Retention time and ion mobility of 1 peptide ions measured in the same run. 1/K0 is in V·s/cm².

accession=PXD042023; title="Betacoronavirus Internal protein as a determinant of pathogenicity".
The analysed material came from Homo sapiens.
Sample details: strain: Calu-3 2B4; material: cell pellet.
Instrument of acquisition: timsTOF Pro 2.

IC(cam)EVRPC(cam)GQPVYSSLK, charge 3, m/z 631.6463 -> 1/K0 0.840, RT 26.3 min